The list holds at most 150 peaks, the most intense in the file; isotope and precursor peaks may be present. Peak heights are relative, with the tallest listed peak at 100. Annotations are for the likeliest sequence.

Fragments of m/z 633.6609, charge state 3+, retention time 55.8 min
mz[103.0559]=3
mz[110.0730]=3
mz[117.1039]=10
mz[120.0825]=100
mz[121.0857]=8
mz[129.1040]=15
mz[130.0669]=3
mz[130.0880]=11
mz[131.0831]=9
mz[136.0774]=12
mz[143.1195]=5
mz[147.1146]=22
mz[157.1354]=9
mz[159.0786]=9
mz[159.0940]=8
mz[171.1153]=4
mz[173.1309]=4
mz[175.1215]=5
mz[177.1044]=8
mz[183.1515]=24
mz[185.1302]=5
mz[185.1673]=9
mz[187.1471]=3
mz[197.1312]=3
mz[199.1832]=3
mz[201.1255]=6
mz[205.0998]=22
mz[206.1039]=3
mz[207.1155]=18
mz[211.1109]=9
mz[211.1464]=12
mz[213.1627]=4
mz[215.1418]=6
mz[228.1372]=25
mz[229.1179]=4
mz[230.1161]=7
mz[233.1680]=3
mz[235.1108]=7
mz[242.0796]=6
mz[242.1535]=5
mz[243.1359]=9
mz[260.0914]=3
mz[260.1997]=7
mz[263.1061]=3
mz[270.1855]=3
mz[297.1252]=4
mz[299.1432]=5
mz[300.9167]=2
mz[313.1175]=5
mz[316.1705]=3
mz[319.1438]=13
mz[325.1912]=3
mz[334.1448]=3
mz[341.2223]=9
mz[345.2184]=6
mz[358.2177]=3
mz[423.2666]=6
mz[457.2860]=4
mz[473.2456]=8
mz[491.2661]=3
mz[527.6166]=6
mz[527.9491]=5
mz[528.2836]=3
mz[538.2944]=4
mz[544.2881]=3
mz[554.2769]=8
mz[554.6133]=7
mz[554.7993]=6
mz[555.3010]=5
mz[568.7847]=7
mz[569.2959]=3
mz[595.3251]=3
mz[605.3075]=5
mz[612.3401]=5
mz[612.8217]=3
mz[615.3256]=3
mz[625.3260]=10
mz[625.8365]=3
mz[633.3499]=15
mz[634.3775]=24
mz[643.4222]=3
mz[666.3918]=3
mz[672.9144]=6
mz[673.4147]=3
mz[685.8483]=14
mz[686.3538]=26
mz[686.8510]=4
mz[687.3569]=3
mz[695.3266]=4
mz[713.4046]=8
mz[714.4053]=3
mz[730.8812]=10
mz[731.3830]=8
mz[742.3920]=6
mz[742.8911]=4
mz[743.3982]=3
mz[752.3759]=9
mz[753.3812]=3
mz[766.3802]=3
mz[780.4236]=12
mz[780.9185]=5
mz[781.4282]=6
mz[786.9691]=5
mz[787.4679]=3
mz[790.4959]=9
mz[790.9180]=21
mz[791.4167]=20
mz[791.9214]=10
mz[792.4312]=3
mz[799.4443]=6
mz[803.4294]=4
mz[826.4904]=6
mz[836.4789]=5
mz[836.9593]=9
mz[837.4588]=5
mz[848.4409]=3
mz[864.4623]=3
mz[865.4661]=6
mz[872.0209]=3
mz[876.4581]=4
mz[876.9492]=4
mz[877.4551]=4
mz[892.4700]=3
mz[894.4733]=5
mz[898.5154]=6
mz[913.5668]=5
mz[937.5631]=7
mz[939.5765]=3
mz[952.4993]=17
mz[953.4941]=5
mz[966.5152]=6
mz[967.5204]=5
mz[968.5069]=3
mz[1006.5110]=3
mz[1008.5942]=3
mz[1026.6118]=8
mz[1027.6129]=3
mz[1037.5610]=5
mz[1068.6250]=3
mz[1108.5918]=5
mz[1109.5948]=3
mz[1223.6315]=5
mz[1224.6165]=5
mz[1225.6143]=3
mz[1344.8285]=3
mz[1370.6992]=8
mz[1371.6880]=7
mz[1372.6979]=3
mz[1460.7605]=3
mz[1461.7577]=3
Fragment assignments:
immonium F 120.08
y1 147.11
b2 205.10
y13(2+) 790.92
y13(2+)+i 791.42
y1-H2O 129.10
y11(2+) 685.85
b3 319.14
immonium Y 136.08
y1-NH3 130.09
y13(2+)+2i 791.92
a2 177.10
immonium W 159.09
y11 1370.70
immonium F+i 121.09
PIFD internal 473.25
y2 260.20
y7 966.52
y9(2+) 554.80
y13(3+) 527.62
y3 423.27
y12(2+) 742.39
y13(3+)+i 527.95
y10 1223.63
y9(2+)+i 555.30
y7+i 967.52
y8 1037.56
y9 1108.59
y4 538.29
y12(2+)+i 742.89
y15(2+) 876.46
NPI internal 325.19
y13(3+)+2i 528.28
PIFDAA internal 615.33
y9+i 1109.59
FDA internal 334.14
PIF internal 358.22
y5 666.39
b2+i 206.10
y12(2+)+2i 743.40
Sequence: FGNPIFDAAWNKDYIK (confidence 99%)
Mods: none
Molecular formula: C91H127N21O24
Error: +12.9 ppm
Share of listed intensity explained: 38%
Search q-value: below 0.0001

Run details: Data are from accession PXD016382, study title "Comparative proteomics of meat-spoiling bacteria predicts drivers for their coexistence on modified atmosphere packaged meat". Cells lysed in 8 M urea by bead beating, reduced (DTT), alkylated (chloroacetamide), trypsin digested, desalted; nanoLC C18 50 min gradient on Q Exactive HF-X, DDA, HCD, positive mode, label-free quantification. The sample: material: bacterial cells; medium: meat simulation medium; time: exponential growth phase. Digestion: trypsin. The peptide ions were fragmented by HCD; the mass spectrometer was Q Exactive HF-X.